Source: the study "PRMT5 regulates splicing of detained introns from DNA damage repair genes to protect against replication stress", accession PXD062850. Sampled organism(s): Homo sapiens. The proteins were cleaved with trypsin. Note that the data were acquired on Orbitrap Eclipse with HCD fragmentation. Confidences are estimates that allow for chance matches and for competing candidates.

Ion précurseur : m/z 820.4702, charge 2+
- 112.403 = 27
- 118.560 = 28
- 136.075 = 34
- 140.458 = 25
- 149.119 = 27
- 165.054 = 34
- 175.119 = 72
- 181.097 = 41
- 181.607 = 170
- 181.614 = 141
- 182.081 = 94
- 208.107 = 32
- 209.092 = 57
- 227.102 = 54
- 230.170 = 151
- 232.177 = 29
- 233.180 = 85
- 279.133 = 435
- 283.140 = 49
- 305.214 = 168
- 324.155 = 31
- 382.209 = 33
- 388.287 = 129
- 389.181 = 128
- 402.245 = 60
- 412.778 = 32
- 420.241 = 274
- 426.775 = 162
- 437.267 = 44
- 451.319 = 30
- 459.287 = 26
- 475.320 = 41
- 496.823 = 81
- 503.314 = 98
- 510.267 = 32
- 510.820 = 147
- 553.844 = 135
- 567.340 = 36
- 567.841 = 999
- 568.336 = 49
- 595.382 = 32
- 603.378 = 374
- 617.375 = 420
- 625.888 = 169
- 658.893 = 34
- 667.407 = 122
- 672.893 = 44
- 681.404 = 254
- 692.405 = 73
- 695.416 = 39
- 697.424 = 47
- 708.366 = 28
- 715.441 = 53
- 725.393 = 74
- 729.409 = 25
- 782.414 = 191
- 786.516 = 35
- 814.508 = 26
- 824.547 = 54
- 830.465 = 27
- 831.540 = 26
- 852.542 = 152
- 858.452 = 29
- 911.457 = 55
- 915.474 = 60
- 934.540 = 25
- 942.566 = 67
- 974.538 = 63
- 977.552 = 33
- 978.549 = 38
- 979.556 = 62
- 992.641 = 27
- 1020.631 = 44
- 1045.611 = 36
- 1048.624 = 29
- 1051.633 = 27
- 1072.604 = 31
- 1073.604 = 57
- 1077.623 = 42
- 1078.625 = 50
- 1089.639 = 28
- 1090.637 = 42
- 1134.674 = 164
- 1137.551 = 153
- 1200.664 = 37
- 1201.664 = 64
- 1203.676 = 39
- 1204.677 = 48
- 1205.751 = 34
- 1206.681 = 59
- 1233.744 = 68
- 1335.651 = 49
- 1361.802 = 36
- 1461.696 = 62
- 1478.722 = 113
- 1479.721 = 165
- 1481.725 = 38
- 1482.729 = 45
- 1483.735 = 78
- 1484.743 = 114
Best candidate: (tmtpro)-DK(tmtpro)PANVQPY (prob. 99%)
Mods: a TMTpro tag on the N-terminus and a TMTpro tag on K2 | Chemical formula: C62[13C]14H120N14[15N]4O21 | Bonds covered: 7 of 8 | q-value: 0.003 | Protein match: Cytoplasmic FMR1-interacting protein 2 (CYFIP2, Q96F07) | Precursor neutral mass: 1638.926 Da | Residues the ladder does not order: P3-A4
Peak annotations:
| m/z | ion |
|---|---|
| 136.075 | imm. Y |
| 182.081 | y1 |
| 279.133 | y2 |
| 283.140 | int PAN |
| 305.214 | cleaved tag |
| 382.209 | int PANV |
| 389.181 | y3-H2O |
| 420.241 | b1 |
| 510.267 | int PANVQ |
| 510.820 | b4^2 |
| 567.841 | b5^2 |
| 617.375 | b6^2 |
| 672.893 | b7-NH3^2 |
| 681.404 | b7^2 |
| 715.441 | int K(tmtpro)PAN |
| 824.547 | a2 |
| 852.542 | b2 |
| 992.641 | a4 |
| 1020.631 | b4 |
| 1134.674 | b5 |
| 1203.676 | y8-NH3 |
| 1204.677 | y8-NH3 isotope |
| 1205.751 | a6 |
| 1233.744 | b6 |
| 1361.802 | b7 |